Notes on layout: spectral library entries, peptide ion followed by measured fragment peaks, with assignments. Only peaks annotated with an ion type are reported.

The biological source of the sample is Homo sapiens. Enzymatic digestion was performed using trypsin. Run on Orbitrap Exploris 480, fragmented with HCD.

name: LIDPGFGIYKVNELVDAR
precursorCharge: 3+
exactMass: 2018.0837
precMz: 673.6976
msms:
- [120.080, 0.167, "F immonium"]
- [136.075, 0.124, "Y immonium"]
- [155.081, 0.119, "int PG"]
- [175.118, 0.275, "y1"]
- [199.179, 1.000, "a2"]
- [213.086, 0.127, "int DP"]
- [227.174, 0.255, "b2"]
- [246.155, 0.836, "y2"]
- [270.107, 0.194, "int DPG"]
- [292.165, 0.135, "int YK"]
- [302.149, 0.094, "int PGF"]
- [342.200, 0.172, "b3"]
- [359.169, 0.163, "int PGFG"]
- [361.182, 0.120, "y3"]
- [472.253, 0.111, "int PGFGI"]
- [522.291, 0.084, "y9^2"]
- [573.335, 0.111, "y5"]
- [603.822, 0.121, "y10^2"]
- [660.365, 0.096, "y11^2"]
- [688.877, 0.166, "y12^2"]
- [790.922, 0.150, "y14^2"]
- [816.417, 0.316, "y7"]
- [839.446, 0.690, "y15^2"]
- [896.959, 0.110, "y16^2"]
- [897.460, 0.139, "y16^2 13C"]
- [915.484, 0.367, "y8"]
- [1043.577, 0.256, "y9"]
- [1206.642, 0.368, "y10"]
- [1376.757, 0.112, "y12"]
How sure: 99%